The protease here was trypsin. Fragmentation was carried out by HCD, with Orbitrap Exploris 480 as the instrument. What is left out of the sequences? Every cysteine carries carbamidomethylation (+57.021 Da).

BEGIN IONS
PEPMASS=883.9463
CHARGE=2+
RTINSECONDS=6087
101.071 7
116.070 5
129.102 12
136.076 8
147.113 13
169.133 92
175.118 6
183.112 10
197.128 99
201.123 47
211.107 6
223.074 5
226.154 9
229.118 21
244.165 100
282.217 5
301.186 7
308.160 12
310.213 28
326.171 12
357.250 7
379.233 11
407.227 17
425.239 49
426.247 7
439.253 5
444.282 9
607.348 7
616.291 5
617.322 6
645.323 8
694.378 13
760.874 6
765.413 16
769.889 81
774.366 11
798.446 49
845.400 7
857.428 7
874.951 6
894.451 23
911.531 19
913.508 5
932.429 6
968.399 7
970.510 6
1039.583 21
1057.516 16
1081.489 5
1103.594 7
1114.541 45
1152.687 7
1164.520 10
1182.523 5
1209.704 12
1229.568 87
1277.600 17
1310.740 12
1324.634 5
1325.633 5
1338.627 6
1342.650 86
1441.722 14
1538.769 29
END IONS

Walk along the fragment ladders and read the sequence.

With m/z 883.9463 and charge 2+, the precursor has a neutral mass of 1765.878 Da.

y series from the C-terminal end, starting value H2O + H+ (19.018):
y1 147.113: +128.095 = K
y2 244.165: +97.052 = P
y3 357.250: +113.085 = L/I
y4 444.282: +87.032 = S
y5 607.348: +163.066 = Y
y6 694.378: +87.030 = S
y7 765.413: +71.035 = A
y8 894.451: +129.038 = E
y9 1057.516: +163.065 = Y
y10 1114.541: +57.025 = G
y11 1229.568: +115.027 = D
y12 1342.650: +113.082 = L/I
y13 1441.722: +99.072 = V
y14 1538.769: +97.047 = P
Interval from the last y ion to the full peptide (MH+): 228.12 = maybe D + L/I, or E + V; order not shown

Reading from the N-terminal end, the b series starts at a proton (1.007):
b2 229.118: +228.111 = maybe D + L/I, or E + V, or M + P; order not shown
b3 326.171: +97.053 = P
b4 425.239: +99.068 = V

The steps fix {228.111}PVLDGYEASYSLPK, where a mass stands for residues that they leave open. Any L could be I.

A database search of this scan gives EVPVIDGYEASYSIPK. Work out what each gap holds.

228.111 = EV (calculated 228.111)
Total: 1765.877 Da calculated, 1765.878 Da from the precursor.

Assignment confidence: confident
Explained peaks:
- y1-H2O, 129.102
- imm. Y, 136.076
- y1, 147.113
- internal VP-CO, 169.133
- internal VP, 197.128
- a2, 201.123
- b2-H2O, 211.107
- y2-H2O, 226.154
- b2, 229.118
- y2, 244.165
- b3-H2O, 308.160
- internal PVI, 310.213
- b3, 326.171
- y3, 357.250
- b4-H2O, 407.227
- b4, 425.239
- y4, 444.282
- y5, 607.348
- internal PVIDGY, 645.323
- y6, 694.378
- y7, 765.413
- y14++, 769.889
- y8, 894.451
- y9, 1057.516
- y10, 1114.541
- y11, 1229.568
- y12-H2O, 1324.634
- y12-NH3, 1325.633
- y12, 1342.650
- y13, 1441.722
- y14, 1538.769
Probable co-eluting peptide: IASGETGLQLPDVNVVR, 2+, precursor 884.49. Ions: y1 175.118, b7 616.291, y7 798.446, y8 911.531, y9 1039.583, y12 1310.740